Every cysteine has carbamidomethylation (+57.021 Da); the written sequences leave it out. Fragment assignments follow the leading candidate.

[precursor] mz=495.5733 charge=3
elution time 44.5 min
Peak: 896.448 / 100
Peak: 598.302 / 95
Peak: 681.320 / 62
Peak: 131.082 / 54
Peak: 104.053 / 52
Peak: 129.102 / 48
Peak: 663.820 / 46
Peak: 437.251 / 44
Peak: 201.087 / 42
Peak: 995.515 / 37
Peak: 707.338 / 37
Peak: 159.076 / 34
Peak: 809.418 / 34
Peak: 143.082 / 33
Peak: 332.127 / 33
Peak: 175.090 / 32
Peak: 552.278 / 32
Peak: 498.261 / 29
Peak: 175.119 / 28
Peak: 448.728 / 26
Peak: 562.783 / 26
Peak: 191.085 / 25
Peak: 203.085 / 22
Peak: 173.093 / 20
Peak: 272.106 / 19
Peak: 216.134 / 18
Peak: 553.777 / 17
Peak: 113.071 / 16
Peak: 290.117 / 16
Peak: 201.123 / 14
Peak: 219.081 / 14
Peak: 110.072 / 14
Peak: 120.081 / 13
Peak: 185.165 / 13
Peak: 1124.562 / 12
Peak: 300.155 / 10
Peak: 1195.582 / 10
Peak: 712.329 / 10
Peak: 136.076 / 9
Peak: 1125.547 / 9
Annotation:
896.448 → y7
598.302 → y10++
681.320 → y5
131.082 → a2
104.053 → Imm-M
663.820 → y11++
437.251 → y3
201.087 → int(AE)
995.515 → y8
707.338 → y12++
159.076 → b2
809.418 → y6
332.127 → int(MAE)
175.090 → int(MA-CO)
552.278 → y4
498.261 → y8++
175.119 → y1
448.728 → y7++
562.783 → y9++
191.085 → int(SM-CO)
203.085 → int(MA)
173.093 → int(AE-CO)
272.106 → b3-H2O
216.134 → int(SK)
553.777 → y9-H2O++
290.117 → b3
219.081 → int(SM)
1124.562 → y9
300.155 → int(AEV)
136.076 → Imm-Y
Putative peptide: ASMAEVSKEDYVR (near certain)
Elemental formula: C62H101N17O23S | Calculated mass: 1483.6977 Da | Intensity explained: 85% | Bonds covered: 11 of 12 | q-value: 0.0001 | Stretches of unproven order: Y11-V12

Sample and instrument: Conditions of this sample: organism: Helicobacter pylori. Proteins were digested with trypsin.